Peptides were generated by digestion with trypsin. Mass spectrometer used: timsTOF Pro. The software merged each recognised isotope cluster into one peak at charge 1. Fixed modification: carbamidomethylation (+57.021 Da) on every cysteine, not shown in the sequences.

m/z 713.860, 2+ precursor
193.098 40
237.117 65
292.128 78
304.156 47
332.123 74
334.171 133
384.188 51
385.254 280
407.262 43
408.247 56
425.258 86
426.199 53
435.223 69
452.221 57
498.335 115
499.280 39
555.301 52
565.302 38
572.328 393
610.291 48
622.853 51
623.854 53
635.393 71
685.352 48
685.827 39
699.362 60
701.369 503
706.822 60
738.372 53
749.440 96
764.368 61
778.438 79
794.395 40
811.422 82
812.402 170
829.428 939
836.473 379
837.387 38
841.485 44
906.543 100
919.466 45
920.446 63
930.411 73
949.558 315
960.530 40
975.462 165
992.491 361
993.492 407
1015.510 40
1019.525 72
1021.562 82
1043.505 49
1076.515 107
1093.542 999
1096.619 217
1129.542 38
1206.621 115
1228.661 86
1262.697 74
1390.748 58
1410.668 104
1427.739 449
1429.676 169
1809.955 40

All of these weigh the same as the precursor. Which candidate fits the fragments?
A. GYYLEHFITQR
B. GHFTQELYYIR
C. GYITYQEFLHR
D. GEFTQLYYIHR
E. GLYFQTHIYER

C, sequence GYITYQEFLHR. b and y ions matched to peaks: 2 for A, 1 for B, 10 for C, 2 for D and 4 for E.

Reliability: secure, 99%
Annotated peaks: y8 (1093.542); y6 (829.428); y5 (701.369); y7+i (993.492); y4 (572.328); y7 (992.491); y6-NH3 (812.402); y7-NH3 (975.462); b3 (334.171); y9 (1206.621); y8-NH3 (1076.515); y3 (425.258); y6-H2O (811.422); internal YQ (292.128); b4 (435.223); y4-NH3 (555.301); y10²⁺ (685.352); a2 (193.098)